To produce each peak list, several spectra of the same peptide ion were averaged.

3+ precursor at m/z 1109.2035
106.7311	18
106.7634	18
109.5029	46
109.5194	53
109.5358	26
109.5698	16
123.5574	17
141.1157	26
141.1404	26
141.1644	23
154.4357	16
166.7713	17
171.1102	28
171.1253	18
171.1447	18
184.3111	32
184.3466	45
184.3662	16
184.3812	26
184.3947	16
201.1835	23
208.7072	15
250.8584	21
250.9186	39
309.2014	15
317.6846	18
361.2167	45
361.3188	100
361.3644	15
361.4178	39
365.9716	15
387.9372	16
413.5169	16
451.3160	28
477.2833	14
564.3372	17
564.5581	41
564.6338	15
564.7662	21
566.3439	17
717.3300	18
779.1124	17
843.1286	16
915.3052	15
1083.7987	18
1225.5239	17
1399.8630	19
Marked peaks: [(451.3160, "y1 +K[iTRAQ8plex]"), (566.3439, "y2 +D"), (477.2833, "b2 +[iTRAQ8plex]-TA"), (564.3372, "b3 +S")]
Peptide matches:
1. [iTRAQ8plex]-TASC[Carbamidomethyl]GGTAC[Carbamidomethyl]VNSFGDEQLAVDMLADK[iTRAQ8plex] (prob. 60%)
2. something unlisted (prob. 40%)

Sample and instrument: The sample was prepared from Arabidopsis thaliana. The fragments were produced by HCD.